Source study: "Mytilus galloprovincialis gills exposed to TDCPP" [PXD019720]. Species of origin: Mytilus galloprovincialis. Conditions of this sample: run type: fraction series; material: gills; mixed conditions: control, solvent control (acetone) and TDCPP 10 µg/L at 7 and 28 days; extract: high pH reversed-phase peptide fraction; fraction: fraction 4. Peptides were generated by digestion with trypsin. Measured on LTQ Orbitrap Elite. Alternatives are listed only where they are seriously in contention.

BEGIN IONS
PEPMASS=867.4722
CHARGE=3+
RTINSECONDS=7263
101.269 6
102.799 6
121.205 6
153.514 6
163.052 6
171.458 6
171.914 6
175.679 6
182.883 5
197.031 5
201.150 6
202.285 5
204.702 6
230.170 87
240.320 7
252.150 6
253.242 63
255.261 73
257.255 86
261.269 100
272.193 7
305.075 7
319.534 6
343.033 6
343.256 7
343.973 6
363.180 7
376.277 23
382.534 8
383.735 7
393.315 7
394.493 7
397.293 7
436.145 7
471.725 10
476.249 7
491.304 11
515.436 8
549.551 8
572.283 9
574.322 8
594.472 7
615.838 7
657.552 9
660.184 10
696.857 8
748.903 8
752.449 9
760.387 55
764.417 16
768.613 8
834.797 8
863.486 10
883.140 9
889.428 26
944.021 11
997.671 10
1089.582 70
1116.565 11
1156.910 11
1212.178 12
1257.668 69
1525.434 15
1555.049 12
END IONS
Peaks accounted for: whole tag at 230.170, b1 at 343.256, y1 at 376.277, y2 at 491.304, b3 at 574.322, b5 at 760.387, y4 at 764.417, y5 at 863.486, b6 at 889.428, y7 at 1089.582, y9 at 1257.668
Suggested sequence: (+229.16)-LC(+57.02)AADEPK(+229.16)PAPEVC(+57.02)IDK(+229.16)
Certainty: 0.99
Modifications: a TMT 6/10/11-plex tag on the N-terminus, carbamidomethylation on C2, a TMT 6/10/11-plex tag on K8, carbamidomethylation on C14 and a TMT 6/10/11-plex tag on K17; Precursor error: -0.4 ppm; Matched intensity: 35%; Bonds covered: 10 of 16; Protein match: Collagen, type VI, alpha (MGAL_10B046108, A0A8B6EL31); Location: 630-646; Observed mass: 2599.395 Da; Stretches of unproven order: C2-A3, A4-D5, P7-K8, P9-A10, P11-E12, C14-I15